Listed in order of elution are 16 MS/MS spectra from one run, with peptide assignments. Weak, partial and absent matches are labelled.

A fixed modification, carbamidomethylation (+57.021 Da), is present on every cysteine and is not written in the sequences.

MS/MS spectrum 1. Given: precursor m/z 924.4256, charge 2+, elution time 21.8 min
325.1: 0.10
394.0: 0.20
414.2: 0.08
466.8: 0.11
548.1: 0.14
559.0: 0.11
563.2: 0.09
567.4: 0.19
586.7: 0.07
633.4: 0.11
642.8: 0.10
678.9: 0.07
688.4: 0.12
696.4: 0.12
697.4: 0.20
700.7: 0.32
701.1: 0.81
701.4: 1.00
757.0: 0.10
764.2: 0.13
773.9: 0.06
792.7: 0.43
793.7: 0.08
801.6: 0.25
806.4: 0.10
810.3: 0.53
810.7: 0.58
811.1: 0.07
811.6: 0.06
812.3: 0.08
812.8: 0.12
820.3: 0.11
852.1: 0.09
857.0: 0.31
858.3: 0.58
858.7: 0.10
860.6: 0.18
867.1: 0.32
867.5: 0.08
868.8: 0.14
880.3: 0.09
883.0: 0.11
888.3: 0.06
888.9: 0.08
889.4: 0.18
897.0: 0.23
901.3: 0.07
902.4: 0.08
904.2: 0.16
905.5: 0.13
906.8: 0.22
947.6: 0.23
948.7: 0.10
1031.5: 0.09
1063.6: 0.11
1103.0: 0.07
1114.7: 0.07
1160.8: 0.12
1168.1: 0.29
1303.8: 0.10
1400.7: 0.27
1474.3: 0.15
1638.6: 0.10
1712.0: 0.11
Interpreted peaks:
y3-NH3	414.2
y10-H2O 2+	586.7
y5	688.4
y12 2+	701.1
b9	901.3
y8	947.6
y8 isotope	948.7
y11	1303.8
y12	1400.7
Peptide call: GTSSDPIQDGSDEQQKR, probability 90%
Theoretical neutral mass: 1846.8293 Da | Bond coverage: 4 of 16 | Protein's organism: Arabidopsis thaliana | Observed mass: 1846.837 Da

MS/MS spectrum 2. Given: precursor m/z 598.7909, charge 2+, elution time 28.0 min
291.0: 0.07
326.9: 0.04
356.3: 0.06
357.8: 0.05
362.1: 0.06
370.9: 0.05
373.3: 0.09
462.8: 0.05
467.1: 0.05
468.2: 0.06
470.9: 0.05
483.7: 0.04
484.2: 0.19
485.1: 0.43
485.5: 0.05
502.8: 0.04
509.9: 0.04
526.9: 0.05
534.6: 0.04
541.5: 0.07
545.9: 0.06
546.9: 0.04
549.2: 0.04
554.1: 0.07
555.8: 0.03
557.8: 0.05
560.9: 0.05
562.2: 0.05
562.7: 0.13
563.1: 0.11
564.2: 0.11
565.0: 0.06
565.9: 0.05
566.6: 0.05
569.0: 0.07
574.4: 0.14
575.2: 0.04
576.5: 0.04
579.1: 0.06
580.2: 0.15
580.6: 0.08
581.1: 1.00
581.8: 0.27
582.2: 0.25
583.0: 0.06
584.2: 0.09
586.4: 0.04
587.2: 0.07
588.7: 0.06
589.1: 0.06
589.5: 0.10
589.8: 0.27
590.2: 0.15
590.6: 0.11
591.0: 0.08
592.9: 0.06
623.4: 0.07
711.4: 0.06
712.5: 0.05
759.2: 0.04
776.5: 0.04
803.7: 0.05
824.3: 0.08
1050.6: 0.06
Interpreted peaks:
y3	362.1
b3	373.3
b4-H2O	468.2
y5	574.4
y5 isotope	575.2
prec-H2O 2+	589.8
b5	623.4
y6	711.4
y7	824.3
b9	1050.6
Peptide call: WADLHPDSQK, probability 90%
Theoretical neutral mass: 1195.5622 Da | Bond coverage: 5 of 9 | Observed mass: 1195.567 Da

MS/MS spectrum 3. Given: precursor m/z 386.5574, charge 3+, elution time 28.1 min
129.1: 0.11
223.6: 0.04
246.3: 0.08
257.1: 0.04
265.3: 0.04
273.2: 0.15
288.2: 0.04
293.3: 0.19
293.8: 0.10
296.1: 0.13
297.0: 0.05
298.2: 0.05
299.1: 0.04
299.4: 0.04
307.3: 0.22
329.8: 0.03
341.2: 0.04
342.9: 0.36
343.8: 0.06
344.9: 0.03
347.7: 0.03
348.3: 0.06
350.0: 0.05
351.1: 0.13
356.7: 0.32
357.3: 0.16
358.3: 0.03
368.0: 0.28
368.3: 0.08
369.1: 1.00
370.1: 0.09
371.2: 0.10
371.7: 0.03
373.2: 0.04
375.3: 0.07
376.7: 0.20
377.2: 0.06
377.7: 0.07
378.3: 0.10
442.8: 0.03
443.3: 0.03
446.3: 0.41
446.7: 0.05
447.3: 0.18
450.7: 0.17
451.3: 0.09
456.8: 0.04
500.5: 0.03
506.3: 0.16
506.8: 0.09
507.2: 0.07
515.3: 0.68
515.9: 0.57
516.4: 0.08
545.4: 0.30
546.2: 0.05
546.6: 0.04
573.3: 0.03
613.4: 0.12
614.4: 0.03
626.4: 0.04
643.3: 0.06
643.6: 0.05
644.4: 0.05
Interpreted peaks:
b2	129.1
y2	246.3
y5 2+	273.2
b6 2+	307.3
y6 2+	329.8
b7 2+	356.7
y10 3+	368.0
y3	375.3
y4	446.3
y8 2+	450.7
b10 2+ or y9-H2O 2+	506.3
y9 2+	515.3
y5	545.4
y5 isotope	546.2
b6	613.4
b6 isotope	614.4
Peptide call: GAENKLVAEVK, probability 99%
Theoretical neutral mass: 1156.6452 Da | Bond coverage: 8 of 10 | Observed mass: 1156.650 Da

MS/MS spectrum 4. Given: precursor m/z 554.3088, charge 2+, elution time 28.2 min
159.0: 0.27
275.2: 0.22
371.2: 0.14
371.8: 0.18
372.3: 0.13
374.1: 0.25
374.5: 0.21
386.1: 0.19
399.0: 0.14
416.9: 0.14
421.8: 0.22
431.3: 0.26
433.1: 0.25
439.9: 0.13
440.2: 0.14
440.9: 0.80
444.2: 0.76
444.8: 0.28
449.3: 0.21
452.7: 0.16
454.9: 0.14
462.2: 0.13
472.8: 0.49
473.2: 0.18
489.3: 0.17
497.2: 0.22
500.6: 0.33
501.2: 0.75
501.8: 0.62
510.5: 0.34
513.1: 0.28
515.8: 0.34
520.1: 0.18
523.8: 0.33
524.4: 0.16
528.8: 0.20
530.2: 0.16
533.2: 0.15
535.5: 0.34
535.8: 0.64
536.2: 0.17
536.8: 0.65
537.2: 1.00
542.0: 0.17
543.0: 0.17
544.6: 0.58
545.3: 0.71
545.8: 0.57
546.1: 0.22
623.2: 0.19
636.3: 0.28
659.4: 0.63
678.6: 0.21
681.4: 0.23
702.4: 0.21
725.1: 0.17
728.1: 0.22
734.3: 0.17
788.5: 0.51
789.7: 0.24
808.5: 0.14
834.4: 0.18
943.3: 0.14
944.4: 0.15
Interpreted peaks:
y2	275.2
y3	374.1
b4-H2O	431.3
y8 2+	444.2
b4	449.3
y9 2+	472.8
y4	489.3
b5-H2O	530.2
prec-H2O 2+	545.3
y6	659.4
b7	734.3
y7	788.5
y9 or b9-NH3	944.4
Peptide call: YGVEVADVKK, probability 99%
Theoretical neutral mass: 1106.5972 Da | Bond coverage: 7 of 9 | Observed mass: 1106.603 Da

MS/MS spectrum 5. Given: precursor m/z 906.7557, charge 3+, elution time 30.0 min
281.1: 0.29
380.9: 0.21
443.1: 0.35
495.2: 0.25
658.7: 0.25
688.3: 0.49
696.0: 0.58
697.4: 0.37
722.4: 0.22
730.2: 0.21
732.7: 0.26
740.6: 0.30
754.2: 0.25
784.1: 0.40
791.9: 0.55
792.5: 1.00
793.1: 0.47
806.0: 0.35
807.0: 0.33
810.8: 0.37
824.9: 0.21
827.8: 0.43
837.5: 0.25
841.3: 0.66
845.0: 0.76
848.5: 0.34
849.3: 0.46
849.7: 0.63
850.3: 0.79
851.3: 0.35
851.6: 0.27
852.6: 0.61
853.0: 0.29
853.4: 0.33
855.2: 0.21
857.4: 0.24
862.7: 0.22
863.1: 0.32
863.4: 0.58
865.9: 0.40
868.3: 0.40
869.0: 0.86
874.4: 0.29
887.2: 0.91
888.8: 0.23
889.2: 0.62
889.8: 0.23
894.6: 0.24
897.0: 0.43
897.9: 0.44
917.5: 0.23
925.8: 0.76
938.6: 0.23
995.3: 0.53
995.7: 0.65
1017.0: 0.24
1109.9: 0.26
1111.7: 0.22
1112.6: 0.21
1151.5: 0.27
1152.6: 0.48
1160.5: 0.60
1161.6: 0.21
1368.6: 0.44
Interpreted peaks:
y5	495.2
b7-NH3	722.4
y7	754.2
b16 2+	806.0
y17-H2O 2+	824.9
y25 3+	849.7
b17 2+	862.7
y18 2+	897.9
y9	938.6
y10	995.7
y23-H2O 2+	1151.5
y23 2+	1160.5
Peptide call: GNLNPKDGQQNANDGSIGSPMQSSSSK, probability 90%
Theoretical neutral mass: 2717.2311 Da | Bond coverage: 8 of 26 | Observed mass: 2717.245 Da

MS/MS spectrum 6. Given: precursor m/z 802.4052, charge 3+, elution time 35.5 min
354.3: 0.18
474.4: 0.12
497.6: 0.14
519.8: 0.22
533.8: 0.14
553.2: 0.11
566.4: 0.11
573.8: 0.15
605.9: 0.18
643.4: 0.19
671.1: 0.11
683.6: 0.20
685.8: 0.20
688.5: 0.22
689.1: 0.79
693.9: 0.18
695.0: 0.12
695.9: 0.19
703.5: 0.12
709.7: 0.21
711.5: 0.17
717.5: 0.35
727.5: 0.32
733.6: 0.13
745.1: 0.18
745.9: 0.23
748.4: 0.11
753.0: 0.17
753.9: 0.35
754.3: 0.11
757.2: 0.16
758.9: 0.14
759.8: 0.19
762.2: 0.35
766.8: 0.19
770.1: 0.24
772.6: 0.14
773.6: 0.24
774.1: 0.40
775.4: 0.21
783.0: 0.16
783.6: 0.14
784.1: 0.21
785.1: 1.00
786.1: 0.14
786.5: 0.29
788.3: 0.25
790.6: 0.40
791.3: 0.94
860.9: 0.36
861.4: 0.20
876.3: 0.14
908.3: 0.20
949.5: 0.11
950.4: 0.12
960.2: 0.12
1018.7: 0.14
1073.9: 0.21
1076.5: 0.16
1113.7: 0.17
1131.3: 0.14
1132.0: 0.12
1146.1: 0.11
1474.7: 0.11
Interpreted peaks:
y7	685.8
b7	745.9
y15 2+	773.6
b8	860.9
b16 2+	861.4
b10	1018.7
y11	1132.0
Peptide call: LRSPFGSDASQKETDTPEAAVAK, probability 90%
Theoretical neutral mass: 2404.1870 Da | Bond coverage: 5 of 22 | Observed mass: 2404.194 Da

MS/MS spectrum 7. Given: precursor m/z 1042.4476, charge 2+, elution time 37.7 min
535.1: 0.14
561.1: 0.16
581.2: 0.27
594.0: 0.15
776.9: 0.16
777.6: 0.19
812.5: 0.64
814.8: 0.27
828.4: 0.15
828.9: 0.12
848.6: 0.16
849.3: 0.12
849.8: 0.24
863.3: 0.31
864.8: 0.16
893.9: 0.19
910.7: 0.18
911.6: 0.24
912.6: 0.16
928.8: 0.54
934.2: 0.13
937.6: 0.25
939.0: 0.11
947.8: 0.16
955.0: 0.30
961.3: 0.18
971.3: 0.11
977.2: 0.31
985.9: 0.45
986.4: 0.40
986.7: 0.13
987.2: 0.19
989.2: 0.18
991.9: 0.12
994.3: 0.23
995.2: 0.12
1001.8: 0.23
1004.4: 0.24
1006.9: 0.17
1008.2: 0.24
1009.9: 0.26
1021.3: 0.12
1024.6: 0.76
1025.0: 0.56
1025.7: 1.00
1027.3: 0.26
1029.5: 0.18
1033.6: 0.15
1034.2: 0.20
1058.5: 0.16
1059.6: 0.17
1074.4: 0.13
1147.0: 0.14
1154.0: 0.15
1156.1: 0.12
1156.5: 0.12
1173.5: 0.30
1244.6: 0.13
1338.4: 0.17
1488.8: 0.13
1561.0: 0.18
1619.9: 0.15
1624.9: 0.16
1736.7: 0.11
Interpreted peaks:
y7	812.5
y8	911.6
y8 isotope	912.6
b16 2+	934.2
prec-H2O 2+	1033.6
b10-NH3	1156.5
b10 or y10	1173.5
y11	1244.6
b13	1488.8
Peptide call: EHEESNNADFVTDYTNAK, probability 90%
Theoretical neutral mass: 2082.8767 Da | Bond coverage: 5 of 17 | Observed mass: 2082.881 Da

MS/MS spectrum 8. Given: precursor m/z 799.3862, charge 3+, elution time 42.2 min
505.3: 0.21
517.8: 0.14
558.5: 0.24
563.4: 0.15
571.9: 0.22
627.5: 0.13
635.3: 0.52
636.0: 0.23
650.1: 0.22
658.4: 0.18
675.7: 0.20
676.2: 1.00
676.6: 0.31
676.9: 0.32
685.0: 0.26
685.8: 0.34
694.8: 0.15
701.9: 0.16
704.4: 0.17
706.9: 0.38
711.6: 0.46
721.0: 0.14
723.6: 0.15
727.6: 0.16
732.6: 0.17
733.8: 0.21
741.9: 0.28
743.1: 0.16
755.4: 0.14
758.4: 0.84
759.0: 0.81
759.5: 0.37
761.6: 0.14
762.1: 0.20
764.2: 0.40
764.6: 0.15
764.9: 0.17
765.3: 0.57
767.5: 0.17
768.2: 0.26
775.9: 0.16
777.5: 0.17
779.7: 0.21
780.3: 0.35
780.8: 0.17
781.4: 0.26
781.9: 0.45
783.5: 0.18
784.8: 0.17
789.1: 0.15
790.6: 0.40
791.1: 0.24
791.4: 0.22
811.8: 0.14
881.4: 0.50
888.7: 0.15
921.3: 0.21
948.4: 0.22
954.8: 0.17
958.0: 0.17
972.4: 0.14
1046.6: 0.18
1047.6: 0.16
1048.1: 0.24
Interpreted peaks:
y11 2+	627.5
y12 2+	676.2
y13 2+	711.6
y7	777.5
b10	1046.6
Peptide call: KFSEQNIGAAPPSYEEAVSESR, probability 60%
Observed mass: 2395.137 Da

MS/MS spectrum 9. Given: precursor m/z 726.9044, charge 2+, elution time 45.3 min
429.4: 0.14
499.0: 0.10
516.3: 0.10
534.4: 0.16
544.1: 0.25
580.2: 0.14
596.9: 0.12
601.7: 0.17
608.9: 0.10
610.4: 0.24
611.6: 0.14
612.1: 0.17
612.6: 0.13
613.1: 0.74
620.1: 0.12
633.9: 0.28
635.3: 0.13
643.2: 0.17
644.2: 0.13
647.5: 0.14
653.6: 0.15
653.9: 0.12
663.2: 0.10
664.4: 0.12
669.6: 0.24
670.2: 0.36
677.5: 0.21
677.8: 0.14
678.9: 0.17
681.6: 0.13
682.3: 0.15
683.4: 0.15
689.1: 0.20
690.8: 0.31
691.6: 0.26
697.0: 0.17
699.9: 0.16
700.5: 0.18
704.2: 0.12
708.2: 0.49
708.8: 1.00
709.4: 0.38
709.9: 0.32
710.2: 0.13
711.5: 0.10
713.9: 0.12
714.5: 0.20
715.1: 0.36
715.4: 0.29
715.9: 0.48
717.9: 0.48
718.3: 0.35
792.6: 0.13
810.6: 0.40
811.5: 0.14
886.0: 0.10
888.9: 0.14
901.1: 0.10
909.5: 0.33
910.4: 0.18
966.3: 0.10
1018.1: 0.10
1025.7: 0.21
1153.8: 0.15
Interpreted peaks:
b4	429.4
a5 or y5-H2O	516.3
y5	534.4
b5	544.1
y11 2+	633.9
b6	643.2
y6	647.5
y12 2+	677.5
prec-H2O 2+	717.9
y7	810.6
y7 isotope	811.5
y8	909.5
y8 isotope	910.4
y10	1153.8
Peptide call: VSLEDVYLGTTKK, probability 99%
Theoretical neutral mass: 1451.7872 Da | Bond coverage: 8 of 12 | Protein's organism: Arabidopsis thaliana | Observed mass: 1451.794 Da

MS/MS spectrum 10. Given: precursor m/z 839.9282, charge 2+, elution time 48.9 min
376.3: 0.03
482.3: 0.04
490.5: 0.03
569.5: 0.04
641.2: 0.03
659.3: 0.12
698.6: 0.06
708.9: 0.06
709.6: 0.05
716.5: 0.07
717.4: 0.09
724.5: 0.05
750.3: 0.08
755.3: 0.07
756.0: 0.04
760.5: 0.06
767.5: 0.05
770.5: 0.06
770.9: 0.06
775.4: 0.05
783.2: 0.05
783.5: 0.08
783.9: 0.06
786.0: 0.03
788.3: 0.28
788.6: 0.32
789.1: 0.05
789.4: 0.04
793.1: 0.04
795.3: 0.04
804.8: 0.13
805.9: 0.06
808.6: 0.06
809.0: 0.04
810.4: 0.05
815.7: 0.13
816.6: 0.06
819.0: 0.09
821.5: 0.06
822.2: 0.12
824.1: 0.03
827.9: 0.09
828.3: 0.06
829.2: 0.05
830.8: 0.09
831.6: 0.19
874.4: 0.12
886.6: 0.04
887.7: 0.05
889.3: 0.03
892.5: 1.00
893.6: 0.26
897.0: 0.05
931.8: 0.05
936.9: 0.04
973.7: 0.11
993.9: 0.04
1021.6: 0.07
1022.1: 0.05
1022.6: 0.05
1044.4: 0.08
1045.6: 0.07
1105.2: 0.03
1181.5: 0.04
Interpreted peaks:
y4	482.3
y5	569.5
y6	716.5
b8-H2O	775.4
y7	815.7
y7 isotope	816.6
y8	886.6
y9	973.7
Peptide call: FTDSALASAVFSPTHK, probability 90%
Theoretical neutral mass: 1677.8362 Da | Bond coverage: 6 of 15 | Observed mass: 1677.842 Da

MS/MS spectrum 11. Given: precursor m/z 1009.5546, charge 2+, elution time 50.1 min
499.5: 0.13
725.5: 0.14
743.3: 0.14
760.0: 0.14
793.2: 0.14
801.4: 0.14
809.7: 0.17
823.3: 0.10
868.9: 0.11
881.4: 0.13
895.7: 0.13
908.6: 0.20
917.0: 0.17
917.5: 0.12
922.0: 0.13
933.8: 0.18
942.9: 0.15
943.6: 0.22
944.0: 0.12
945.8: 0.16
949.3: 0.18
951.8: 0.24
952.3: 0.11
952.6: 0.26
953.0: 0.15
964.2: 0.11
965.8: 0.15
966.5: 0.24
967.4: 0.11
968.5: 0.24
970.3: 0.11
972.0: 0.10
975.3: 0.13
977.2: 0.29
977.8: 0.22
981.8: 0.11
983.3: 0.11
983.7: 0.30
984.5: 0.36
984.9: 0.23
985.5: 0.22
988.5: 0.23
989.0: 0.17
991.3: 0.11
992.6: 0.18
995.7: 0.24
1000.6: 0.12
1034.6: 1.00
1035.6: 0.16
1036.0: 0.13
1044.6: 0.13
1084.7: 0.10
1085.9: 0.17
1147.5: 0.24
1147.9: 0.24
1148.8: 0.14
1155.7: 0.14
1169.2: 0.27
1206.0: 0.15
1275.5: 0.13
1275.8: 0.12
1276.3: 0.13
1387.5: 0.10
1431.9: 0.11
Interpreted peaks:
b8-H2O	725.5
y14 2+	760.0
y15 2+	809.7
y17 2+	917.5
b10	984.5
prec-H2O 2+	1000.6
y9	1034.6
y9 isotope	1035.6
y10	1147.5
y11	1275.8
y13	1431.9
Peptide call: ALSEVSGVKLPYNSIEGVR, probability 90%
Theoretical neutral mass: 2017.0844 Da | Bond coverage: 7 of 18 | Observed mass: 2017.095 Da

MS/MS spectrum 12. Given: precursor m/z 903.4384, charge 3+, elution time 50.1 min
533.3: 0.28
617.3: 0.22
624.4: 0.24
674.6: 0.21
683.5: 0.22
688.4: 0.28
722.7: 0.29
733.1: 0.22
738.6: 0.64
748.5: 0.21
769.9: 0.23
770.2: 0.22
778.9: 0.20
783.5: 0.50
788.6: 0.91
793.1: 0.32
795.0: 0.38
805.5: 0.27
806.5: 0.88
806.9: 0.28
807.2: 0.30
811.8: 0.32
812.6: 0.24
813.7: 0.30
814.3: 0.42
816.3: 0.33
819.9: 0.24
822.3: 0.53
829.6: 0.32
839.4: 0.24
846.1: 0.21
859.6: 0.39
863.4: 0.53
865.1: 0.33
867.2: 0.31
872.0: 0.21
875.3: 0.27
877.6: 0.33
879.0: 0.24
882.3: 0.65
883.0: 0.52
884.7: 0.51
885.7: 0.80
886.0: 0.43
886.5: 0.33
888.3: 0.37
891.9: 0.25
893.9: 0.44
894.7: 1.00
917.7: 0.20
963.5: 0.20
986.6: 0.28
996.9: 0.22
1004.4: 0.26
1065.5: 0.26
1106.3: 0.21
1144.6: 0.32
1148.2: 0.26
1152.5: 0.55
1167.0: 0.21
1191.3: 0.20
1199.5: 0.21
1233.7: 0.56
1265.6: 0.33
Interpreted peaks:
y11 2+	533.3
b15 2+	722.7
y15 2+	738.6
b16-H2O 2+	769.9
b16 2+	778.9
y16 2+	795.0
b17 2+	822.3
y11	1065.5
y12	1152.5
b13	1233.7
y13	1265.6
Peptide call: NSENSAASSASNLPILSPSSSGSLSSEK, probability 60%
Observed mass: 2707.293 Da

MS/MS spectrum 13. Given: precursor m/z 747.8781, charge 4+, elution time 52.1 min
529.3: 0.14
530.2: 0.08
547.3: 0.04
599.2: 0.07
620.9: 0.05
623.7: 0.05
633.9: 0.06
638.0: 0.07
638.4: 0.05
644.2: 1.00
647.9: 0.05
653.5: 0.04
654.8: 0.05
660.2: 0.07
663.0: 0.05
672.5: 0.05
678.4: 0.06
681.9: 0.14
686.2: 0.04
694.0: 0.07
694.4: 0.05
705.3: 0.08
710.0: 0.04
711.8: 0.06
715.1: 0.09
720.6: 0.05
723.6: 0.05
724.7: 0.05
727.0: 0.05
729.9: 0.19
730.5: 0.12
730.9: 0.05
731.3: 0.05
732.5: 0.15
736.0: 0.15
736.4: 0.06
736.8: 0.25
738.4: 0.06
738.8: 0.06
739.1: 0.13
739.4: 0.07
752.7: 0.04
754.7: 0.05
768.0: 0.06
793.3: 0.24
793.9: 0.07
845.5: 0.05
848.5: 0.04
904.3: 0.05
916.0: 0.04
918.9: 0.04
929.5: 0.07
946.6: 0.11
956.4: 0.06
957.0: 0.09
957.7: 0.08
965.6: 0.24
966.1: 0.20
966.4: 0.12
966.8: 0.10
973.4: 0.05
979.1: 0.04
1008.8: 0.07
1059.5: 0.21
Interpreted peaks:
y14 3+	529.3
y17 3+	644.2
y18 3+	681.9
y14 2+ or y6	793.3
b8	946.6
y17 2+	965.6
b9	1059.5
Peptide call: LCSDINDQLPTFPPAEPGDKEITFKR, probability 85%
Theoretical neutral mass: 2987.4699 Da | Bond coverage: 3 of 25 | Observed mass: 2987.483 Da

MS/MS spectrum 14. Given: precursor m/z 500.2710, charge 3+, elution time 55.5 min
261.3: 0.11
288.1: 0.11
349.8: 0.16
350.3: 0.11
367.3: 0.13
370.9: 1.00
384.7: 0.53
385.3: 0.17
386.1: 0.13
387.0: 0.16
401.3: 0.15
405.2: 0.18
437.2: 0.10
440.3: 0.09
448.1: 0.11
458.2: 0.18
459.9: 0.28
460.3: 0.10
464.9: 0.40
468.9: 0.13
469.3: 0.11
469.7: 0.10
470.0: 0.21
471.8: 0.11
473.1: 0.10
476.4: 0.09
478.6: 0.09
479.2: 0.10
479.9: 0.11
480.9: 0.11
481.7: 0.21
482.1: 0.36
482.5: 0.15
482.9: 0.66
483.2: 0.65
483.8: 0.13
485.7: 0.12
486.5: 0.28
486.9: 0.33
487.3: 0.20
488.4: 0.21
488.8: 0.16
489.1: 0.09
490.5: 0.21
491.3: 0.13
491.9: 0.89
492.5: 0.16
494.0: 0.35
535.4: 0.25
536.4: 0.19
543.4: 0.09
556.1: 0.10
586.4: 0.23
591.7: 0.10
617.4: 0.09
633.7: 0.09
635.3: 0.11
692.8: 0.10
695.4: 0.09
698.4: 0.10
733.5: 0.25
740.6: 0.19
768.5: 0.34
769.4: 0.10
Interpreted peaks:
b7 2+	401.3
b8 2+	482.9
y4 or y8 2+	535.4
b5	543.4
y10 2+	635.3
y5	698.4
Peptide call: TKSLLEEYFNVR, probability 95%
Theoretical neutral mass: 1497.7827 Da | Bond coverage: 4 of 11 | Observed mass: 1497.791 Da

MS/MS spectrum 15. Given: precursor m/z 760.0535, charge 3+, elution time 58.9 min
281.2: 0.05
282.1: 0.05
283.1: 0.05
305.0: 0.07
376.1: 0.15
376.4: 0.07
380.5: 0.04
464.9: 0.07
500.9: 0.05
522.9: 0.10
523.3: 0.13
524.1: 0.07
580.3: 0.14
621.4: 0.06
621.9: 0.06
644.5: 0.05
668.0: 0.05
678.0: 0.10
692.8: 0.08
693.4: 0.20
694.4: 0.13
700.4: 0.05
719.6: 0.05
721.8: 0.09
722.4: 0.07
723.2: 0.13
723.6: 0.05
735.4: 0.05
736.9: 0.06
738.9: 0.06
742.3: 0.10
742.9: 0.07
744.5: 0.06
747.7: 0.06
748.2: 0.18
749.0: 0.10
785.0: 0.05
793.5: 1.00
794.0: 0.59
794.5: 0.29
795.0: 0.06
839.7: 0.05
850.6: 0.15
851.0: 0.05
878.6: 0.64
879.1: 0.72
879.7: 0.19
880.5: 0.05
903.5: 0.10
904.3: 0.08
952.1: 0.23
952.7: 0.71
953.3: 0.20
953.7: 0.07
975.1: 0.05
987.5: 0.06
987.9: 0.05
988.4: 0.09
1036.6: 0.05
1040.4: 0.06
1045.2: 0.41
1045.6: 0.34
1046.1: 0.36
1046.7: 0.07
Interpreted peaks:
b3	376.1
y8 2+	464.9
b4	523.3
b5	580.3
y11 2+	621.4
y12 2+	678.0
b6	693.4
y13 2+	721.8
y15 2+	793.5
y17 2+	878.6
y18 2+	952.1
y20 2+	1045.2
Peptide call: [Acetyl]-M[Oxidation]DAFGIGSSLNQAPVTQDLKK, probability 99%
Theoretical neutral mass: 2277.1311 Da | Bond coverage: 9 of 20 | Protein's organism: Arabidopsis thaliana | Observed mass: 2277.139 Da

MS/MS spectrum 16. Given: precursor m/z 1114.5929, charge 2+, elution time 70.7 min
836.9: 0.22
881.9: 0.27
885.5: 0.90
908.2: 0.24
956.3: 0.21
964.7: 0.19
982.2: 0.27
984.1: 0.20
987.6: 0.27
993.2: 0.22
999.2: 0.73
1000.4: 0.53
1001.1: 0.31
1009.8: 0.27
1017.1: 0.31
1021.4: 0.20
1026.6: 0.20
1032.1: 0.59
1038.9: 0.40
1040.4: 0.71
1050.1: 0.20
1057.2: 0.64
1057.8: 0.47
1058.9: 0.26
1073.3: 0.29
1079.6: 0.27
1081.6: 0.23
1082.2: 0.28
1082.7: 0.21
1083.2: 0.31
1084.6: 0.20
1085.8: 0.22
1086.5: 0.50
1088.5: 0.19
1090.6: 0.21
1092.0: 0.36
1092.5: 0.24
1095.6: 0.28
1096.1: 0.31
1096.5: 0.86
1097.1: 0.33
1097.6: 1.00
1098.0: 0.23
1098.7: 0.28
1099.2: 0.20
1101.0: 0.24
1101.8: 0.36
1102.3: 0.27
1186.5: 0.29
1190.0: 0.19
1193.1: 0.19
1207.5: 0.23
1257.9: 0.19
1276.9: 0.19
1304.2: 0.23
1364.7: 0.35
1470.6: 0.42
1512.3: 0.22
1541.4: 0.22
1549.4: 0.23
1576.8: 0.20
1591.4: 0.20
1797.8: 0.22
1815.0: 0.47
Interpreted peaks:
y8	885.5
y17 2+	908.2
y18 2+	964.7
y10-H2O	1081.6
y11	1186.5
y12	1257.9
y17	1815.0
Peptide call: QATLPFQANASTLPLGWVDAK, probability 90%
Theoretical neutral mass: 2227.1637 Da | Bond coverage: 5 of 20 | Observed mass: 2227.171 Da

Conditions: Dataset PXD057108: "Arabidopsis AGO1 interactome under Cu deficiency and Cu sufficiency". The sample was sourced from Arabidopsis thaliana. Seedlings grown 12 days on Cu-sufficient or Cu-deficient plates; TST-AGO1 complexes purified on Strep-Tactin XT; short SDS-PAGE, in-gel trypsin digestion, C18 desalting; nanoLC C18 60 min gradient, Orbitrap Fusion positive DDA Top50 with CID ion-trap MS/MS. Experimental condition: strain: Col-0; material: seedlings; time: 12 days growth; extract: Strep-Tactin affinity purification of TST-AGO1 complexes. Digestion enzyme: trypsin. MS instrument: Orbitrap Fusion | fragmentation: CID. MS2 resolution: low (0.5 m/z tolerance).